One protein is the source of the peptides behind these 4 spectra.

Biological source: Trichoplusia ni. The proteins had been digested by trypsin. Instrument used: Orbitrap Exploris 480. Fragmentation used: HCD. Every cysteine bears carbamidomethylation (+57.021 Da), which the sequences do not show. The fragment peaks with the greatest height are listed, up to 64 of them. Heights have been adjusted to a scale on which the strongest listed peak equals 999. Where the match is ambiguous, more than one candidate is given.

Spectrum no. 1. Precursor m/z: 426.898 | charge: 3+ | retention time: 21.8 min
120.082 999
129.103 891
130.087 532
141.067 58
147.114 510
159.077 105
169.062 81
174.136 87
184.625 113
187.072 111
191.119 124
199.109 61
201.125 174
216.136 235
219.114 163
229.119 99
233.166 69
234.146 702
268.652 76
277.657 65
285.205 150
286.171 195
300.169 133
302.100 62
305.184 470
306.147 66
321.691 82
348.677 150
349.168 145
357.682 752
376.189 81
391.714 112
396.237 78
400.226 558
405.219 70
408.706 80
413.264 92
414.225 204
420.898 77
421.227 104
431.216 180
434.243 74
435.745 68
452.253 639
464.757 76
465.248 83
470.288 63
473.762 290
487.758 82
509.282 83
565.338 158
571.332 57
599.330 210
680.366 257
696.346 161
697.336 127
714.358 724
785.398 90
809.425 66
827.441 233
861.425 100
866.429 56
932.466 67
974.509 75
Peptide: RKQGEDIFASK, probability 99%
Peak assignments: imm. F 120.082, y1-H2O 129.103, b6++ 357.682, b6 714.358, y2 234.146, y4 452.253, y1-NH3 130.087, y1 147.114, y3 305.184, y6 680.366, y2-H2O 216.136, b7 827.441, b5 599.330, b7++ 414.225, int(DI-CO) 201.125, int(FA) 219.114, b6-H2O 696.346, y5 565.338, b2 285.205, b6-H2O++ 348.677, b6-NH3++ 349.168, b5++ 300.169, b6-NH3 697.336, int(FA-CO) 191.119, int(GE) 187.072, int(AS) 159.077, parent-NH3+++ 421.227, int(DI) 229.119, b3 413.264, b8++ 487.758, int(DIF) 376.189, int(GE-H2O) 169.062, b3-NH3 396.237, parent-H2O+++ 420.898, b8 974.509, y4-H2O 434.243, b7-H2O++ 405.219, int(FAS) 306.147, b7-H2O 809.425, b4 470.288, int(GED) 302.100, int(AS-H2O) 141.067, a5 571.332, y8 866.429

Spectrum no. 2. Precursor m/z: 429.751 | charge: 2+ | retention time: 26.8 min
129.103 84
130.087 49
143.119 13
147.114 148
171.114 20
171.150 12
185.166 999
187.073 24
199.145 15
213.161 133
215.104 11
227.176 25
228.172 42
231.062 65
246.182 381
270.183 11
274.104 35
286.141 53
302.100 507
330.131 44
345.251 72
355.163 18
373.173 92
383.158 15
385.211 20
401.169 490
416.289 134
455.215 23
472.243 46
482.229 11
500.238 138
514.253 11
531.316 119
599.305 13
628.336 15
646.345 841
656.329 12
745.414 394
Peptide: LVDDAVVK, probability 99%
Peak assignments: a2 185.166, y6 646.345, int(DDA) 302.100, int(VDDA) 401.169, y7 745.414, y2 246.182, y1 147.114, y4 416.289, b2 213.161, y5 531.316, y1-H2O 129.103, y3 345.251, int(DD) 231.062, int(DAV) 286.141, y1-NH3 130.087, int(VDD) 330.131, y2-H2O 228.172, int(DA) 187.073, int(DAVV) 385.211, int(AV) 171.114, y6-H2O 628.336, int(VV) 199.145, int(AV-CO) 143.119, int(VV-CO) 171.150, int(VD) 215.104, b5 514.253, int(AVV) 270.183

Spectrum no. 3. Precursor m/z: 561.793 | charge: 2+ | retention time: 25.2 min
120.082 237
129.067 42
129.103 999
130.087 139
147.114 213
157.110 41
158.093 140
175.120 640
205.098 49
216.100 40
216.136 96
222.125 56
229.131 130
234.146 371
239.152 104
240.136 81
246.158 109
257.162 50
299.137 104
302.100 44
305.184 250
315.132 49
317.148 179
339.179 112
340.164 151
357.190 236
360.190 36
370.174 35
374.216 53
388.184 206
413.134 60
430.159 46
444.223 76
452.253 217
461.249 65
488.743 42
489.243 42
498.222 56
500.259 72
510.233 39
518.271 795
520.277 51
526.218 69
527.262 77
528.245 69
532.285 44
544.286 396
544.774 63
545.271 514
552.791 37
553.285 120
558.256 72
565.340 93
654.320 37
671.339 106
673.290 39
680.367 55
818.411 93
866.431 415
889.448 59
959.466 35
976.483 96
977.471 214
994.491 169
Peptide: KQGEDIFASK, probability 99%
Peak assignments: y1-H2O 129.103, y8 866.431, y2 234.146, y3 305.184, imm. F 120.082, y4 452.253, y9-NH3 977.471, y1 147.114, y9 994.491, y1-NH3 130.087, parent-NH3++ 553.285, b6 671.339, b2-H2O 239.152, b9 976.483, y2-H2O 216.136, b7 818.411, y5 565.340, b2-NH3 240.136, b5 558.256, b8 889.448, y6 680.367, b2 257.162, int(QGE) 315.132, int(QGED) 430.159, int(GED) 302.100, b9++ isotope 489.243, b9++ 488.743, parent-H2O++ 552.791, b6-NH3 654.320

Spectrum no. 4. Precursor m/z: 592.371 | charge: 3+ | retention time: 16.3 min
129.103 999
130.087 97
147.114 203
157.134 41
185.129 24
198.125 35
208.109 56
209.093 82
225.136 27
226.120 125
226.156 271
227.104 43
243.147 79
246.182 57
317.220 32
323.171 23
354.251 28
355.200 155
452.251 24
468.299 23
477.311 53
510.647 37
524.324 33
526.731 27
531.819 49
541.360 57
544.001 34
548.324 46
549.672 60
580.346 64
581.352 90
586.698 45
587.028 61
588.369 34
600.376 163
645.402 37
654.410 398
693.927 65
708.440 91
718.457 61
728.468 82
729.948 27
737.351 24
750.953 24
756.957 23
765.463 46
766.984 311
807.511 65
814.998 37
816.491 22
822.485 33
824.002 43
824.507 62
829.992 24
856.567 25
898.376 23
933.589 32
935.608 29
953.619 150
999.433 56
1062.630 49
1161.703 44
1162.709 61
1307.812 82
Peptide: KNPKPEKPKKPSVAVK, probability 99%
Peak assignments: y1-H2O 129.103, y12++ 654.410, y14++ 766.984, int(PK) 226.156, y1 147.114, y6 600.376, int(KPE) 355.200, y9 953.619, b2-NH3 226.120, y1-NH3 130.087, int(PEKPKK) 708.440, y7 728.468, int(PE-H2O) 209.093, y12 1307.812, b2 243.147, int(PKPEK) 580.346, y15++ isotope 824.507, y13++ 718.457, parent-NH3+++ isotope 587.028, y15+++ 549.672, y10++ 541.360, y2 246.182, y9++ 477.311, b14++ 765.463, b5-NH3 548.324, parent-NH3+++ 586.698, int(PE) 227.104, y15++ 824.002, b15++ 814.998, y12-H2O++ 645.402, b10++ 588.369, b9++ 524.324, b7 822.485, y3 317.220, y9-H2O 935.608, int(KPK) 354.251, b13++ 729.948, b2-H2O 225.136, y8 856.567, int(PKPE) 452.251, b14-NH3++ 756.957, b4 468.299, b3-NH3 323.171

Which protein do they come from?
Large ribosomal subunit protein eL6 (LOC113503104, A0A7E5WJ27).

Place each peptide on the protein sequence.
KNPKPEKPKKPSVAVK (58-73), RKQGEDIFASK (207-217), KQGEDIFASK (208-217), LVDDAVVK (233-240).

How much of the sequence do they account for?
35/272 residues (13%).